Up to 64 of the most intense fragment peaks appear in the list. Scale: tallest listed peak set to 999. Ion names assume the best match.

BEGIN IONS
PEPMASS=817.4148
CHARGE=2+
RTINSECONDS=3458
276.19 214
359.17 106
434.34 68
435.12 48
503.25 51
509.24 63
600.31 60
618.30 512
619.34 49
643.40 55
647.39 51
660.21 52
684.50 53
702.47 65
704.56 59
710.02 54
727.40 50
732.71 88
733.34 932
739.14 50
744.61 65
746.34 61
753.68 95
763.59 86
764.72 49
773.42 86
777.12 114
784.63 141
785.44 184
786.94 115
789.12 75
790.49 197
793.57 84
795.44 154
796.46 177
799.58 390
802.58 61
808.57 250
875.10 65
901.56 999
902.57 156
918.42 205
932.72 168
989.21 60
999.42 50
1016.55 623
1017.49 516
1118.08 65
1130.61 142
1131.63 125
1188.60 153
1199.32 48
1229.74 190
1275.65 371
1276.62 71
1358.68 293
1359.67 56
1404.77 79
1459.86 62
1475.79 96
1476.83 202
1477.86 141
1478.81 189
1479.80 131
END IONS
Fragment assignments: y2 = 276.19; y8 = 901.56; y9 = 1016.55; y10 = 1131.63; y11 = 1188.60; y12 = 1275.65; b1 = 359.17; b3 = 503.25; b4 = 618.30; b5 = 733.34; b6 = 790.49; b7 = 918.42; b9 = 1130.61; b10 = 1229.74; b11 = 1358.68; b12 = 1459.86; b4-H2O = 600.31; p-H2O^2 = 808.57; b4+i = 619.34; y8+i = 902.57; y12+i = 1276.62; b11+i = 1359.67
Sequence: [TMT6plex]-ESGDDGQVIVETR
Assignment confidence: high, 99%
Modifications: a TMT 6/10/11-plex tag on the N-terminus | Chemical formula: C64[13C]4H113N18[15N]O27 | Calculated monoisotopic mass: 1632.8158 Da | Error: -0.5 ppm | Backbone bonds with an ion: 11 of 12 | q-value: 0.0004 | Protein match: Myosin, heavy chain 15 (Myh15, E9Q264) | Species: Mus musculus

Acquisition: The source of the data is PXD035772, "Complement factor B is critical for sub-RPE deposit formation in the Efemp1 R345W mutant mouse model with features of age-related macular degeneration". Sample source (organism): Mus musculus. enzyme=trypsin. The instrument was Orbitrap Fusion Lumos, and the fragmentation method was CID. Low-resolution MS/MS; allow 0.5 m/z on fragment masses.